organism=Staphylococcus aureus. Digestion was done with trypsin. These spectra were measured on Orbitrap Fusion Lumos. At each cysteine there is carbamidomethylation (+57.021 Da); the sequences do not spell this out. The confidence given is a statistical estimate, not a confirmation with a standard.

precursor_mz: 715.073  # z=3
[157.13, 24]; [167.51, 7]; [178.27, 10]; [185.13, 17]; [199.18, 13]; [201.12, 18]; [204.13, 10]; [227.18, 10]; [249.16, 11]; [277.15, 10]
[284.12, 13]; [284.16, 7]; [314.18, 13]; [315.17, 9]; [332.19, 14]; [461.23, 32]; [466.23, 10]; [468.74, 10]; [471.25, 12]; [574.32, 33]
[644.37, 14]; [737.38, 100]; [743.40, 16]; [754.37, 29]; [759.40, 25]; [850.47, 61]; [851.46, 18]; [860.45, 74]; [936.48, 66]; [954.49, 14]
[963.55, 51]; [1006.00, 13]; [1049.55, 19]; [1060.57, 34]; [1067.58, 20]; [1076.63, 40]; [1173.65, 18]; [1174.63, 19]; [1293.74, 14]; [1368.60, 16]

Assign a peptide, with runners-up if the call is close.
{"ISGVNPADISILLIYLEQGK": 0.99}

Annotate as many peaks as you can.
199.18 internal IL-CO | 201.12 b2 | 204.13 y2 | 227.18 internal IL | 249.16 internal IY-CO | 277.15 internal IY | 284.12 internal PAD | 314.18 y3-H2O | 315.17 y3-NH3 | 332.19 y3 | 461.23 y4 | 471.25 b5 | 574.32 y5 | 737.38 y6 | 754.37 b8 | 850.47 y7 | 936.48 b10-H2O | 954.49 b10 | 963.55 y8 | 1049.55 b11-H2O | 1067.58 b11 | 1076.63 y9 | 1293.74 b13

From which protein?
tRNA uridine 5-carboxymethylaminomethyl modification enzyme MnmG (mnmG, P64229), residues 600 to 619.